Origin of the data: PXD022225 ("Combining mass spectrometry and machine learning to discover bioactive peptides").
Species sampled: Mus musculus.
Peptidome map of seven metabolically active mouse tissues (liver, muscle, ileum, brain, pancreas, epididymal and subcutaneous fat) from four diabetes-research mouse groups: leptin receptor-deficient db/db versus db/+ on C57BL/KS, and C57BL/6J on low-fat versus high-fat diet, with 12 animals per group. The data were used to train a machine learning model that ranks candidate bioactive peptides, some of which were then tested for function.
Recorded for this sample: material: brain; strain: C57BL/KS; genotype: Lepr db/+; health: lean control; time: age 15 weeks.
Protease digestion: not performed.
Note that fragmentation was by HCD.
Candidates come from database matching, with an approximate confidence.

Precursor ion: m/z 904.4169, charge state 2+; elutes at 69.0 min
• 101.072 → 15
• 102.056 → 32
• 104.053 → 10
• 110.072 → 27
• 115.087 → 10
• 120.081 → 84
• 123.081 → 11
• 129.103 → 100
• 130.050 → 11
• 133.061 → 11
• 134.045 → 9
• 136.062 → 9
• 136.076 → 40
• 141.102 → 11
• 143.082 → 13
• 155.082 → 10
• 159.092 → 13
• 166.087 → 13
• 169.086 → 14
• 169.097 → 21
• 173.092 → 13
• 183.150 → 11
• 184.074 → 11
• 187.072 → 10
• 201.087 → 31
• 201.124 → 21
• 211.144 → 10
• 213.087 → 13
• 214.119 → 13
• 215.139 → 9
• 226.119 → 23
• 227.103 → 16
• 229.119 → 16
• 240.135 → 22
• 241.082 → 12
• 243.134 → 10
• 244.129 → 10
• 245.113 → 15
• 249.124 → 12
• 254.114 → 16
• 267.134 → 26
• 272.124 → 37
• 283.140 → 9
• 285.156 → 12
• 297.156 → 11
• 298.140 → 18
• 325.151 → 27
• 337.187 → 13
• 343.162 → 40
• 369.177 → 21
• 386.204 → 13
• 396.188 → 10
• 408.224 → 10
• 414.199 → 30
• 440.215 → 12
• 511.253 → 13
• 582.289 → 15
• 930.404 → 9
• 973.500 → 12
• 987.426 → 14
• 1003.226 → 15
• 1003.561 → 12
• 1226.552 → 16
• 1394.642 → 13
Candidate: EAAAAPAPAAGPGQM(+15.99)SFTF
ID confidence: fairly high
Competing matches: n/a
Mods: oxidation on M15
Molecular formula: C80H118N20O26S
Theoretical neutral mass: 1806.8247 Da
Matched intensity: 58%
Bonds covered: 11 of 18
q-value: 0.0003
Protein match: ATP synthase F(1) complex subunit delta, mitochondrial (Atp5f1d, Q9D3D9)
Location: 24-42
Taxon: Mus musculus
Order taken from the database: E1-A2, P8-A10, P12-S16
Identified fragments: 120.081: Imm-F | 343.162: b4 | 272.124: b3 | 102.056: a1 | 201.087: b2 | 414.199: b5 | 325.151: b4-H2O | 267.134: y2 | 226.119: internal AGP | 240.135: internal AAP | 169.097: internal AP | 1226.552: y12 | 254.114: b3-H2O | 101.072: Imm-Q | 582.289: b7 | 987.426: y9 | 143.082: internal AA | 214.119: internal AAA | 1394.642: b16 | 337.187: internal APAP | 386.204: a5 | 511.253: b6 | 166.087: y1 | 173.092: a2 | 285.156: internal AAAA | 249.124: y2-H2O | 297.156: internal PAAG | 141.102: internal AP-CO | 115.087: internal AA-CO | 155.082: internal GP | 396.188: b5-H2O | 244.129: a3 | 104.053: Imm-M | 408.224: internal PAPAA | 930.404: y8 | 283.140: internal PGQ